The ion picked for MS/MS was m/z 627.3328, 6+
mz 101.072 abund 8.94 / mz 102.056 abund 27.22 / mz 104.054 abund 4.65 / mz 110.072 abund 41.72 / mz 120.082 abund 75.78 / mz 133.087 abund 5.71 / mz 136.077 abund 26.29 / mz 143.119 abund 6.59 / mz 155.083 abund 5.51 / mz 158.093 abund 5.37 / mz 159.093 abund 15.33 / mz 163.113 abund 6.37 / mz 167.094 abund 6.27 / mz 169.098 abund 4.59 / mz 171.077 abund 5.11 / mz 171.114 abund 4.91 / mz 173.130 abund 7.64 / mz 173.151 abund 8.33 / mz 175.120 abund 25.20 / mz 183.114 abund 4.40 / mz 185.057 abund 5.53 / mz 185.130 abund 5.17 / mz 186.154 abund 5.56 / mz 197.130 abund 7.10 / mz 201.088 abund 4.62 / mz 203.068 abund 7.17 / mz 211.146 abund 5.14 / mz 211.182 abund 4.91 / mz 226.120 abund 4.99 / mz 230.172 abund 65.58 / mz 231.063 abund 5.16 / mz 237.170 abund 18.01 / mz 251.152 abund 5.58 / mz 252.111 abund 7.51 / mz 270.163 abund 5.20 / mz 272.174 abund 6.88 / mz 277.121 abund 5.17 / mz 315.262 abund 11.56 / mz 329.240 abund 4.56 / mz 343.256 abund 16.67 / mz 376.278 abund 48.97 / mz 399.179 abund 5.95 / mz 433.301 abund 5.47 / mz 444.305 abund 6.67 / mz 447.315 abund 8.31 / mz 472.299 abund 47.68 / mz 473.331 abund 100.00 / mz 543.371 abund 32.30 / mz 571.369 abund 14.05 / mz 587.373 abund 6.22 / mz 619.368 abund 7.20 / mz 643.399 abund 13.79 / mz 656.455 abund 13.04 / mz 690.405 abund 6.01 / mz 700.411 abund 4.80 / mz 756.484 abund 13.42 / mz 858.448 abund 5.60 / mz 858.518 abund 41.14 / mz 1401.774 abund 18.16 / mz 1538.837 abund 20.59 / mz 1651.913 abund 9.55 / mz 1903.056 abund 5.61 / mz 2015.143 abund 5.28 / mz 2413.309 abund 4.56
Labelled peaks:
- 175.120: y1 +R
- 858.448: y7
- 1401.774: y10 +GEK[TMT6plex]
- 1538.837: y11 +H
- 1651.913: y12 +L
- 2015.143: y15 +LHL
- 2413.309: y19
- 343.256: b1 +[TMT6plex]-I
- 472.299: b2 +E
- 571.369: b3 +V
- 700.411: b4 +E
- 158.093: y1-NH3
- 315.262: a1
- 444.305: a2
- 543.371: a3
- 252.111: int. GGH
- 399.179: int. GGHF
- 102.056: imm E
- 110.072: imm H
- 120.082: imm F
- 159.093: imm W
- 230.172: cleaved tag
Proposed peptide: [TMT6plex]-IEVETDDDSIGGHFLHLLHGEK[TMT6plex]PSALWER
Confidence: very likely, 90%
Lower-ranked matches: none
Mods: a TMT 6/10/11-plex tag on the N-terminus and a TMT 6/10/11-plex tag on K22 | Chemical formula: C163[13C]8H262N42[15N]2O51 | Monoisotopic mass: 3757.9470 Da | Mass error: +1.6 ppm | Explained intensity: 50% | Bond coverage: 11 of 28 | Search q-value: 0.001 | Measured neutral mass: 3757.953 Da | Stretches of unproven order: T5-I10, G11-F14, L15-L17, G20-K22, P23-E28

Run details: Organism: Cupriavidus necator H16. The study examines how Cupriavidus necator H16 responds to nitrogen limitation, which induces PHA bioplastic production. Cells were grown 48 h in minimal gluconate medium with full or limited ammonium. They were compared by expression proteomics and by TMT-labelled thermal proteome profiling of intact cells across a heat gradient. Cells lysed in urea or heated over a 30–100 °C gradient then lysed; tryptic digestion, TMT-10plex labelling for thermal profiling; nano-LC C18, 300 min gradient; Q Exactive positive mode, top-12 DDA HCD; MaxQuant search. Recorded for this sample: strain: H16; material: cells. Proteolytic enzyme: trypsin. Instrument = Q Exactive. The software merged each recognised isotope cluster into one peak at charge 1.